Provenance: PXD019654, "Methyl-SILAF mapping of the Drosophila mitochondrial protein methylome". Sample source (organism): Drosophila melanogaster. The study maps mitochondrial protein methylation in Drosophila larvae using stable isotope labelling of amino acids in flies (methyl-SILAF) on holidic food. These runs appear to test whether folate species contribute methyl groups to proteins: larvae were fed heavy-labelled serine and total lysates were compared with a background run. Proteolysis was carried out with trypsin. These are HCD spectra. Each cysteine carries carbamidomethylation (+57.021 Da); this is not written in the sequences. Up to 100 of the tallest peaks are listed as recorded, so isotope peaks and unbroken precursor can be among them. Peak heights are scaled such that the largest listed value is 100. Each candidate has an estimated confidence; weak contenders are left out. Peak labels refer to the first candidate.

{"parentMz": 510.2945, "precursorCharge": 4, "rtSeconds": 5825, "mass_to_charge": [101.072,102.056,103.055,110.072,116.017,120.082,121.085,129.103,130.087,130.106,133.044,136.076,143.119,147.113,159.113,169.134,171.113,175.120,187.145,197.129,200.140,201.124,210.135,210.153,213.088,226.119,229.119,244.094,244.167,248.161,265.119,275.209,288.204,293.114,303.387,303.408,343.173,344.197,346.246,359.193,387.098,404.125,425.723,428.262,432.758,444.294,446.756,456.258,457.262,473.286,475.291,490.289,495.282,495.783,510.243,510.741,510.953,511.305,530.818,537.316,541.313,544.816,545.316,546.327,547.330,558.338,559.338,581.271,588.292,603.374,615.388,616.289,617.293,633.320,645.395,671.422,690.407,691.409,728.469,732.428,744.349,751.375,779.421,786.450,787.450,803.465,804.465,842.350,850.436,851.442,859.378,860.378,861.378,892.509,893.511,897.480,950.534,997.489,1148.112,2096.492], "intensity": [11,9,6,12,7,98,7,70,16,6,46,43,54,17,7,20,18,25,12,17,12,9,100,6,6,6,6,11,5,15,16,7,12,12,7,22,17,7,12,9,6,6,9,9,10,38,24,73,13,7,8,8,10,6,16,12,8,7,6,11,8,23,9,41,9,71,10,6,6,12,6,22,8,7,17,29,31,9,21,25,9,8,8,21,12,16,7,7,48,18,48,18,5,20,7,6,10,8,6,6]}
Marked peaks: [(101.072, "immonium Q"), (102.056, "immonium E"), (110.072, "immonium H"), (120.082, "immonium F"), (121.085, "immonium F 13C"), (129.103, "y1-H2O"), (130.087, "y1-NH3"), (130.106, "y1-H2O 13C"), (147.113, "y1"), (226.119, "b3-NH3"), (275.209, "y2"), (344.197, "b4"), (346.246, "y3"), (446.756, "b9^2"), (475.291, "y4"), (495.282, "b10^2"), (495.783, "b10^2 13C"), (544.816, "b11^2"), (545.316, "b11^2 13C"), (546.327, "y5"), (547.330, "y5 13C"), (645.395, "y6"), (732.428, "y7"), (779.421, "b8"), (803.465, "y8"), (804.465, "y8 13C"), (892.509, "b9"), (893.511, "b9 13C"), (950.534, "y9")]
First choice: KGGTQHLGLPVFASVAEAKK
Est. probability: 0.99
Modified residues: none
Molecular formula: C92H152N26O26
Theoretical neutral mass: 2037.1371 Da
Mass error: +5.8 ppm
Explained intensity: 30%
Cleavages seen: 13 of 19
Neutral mass: 2037.149 Da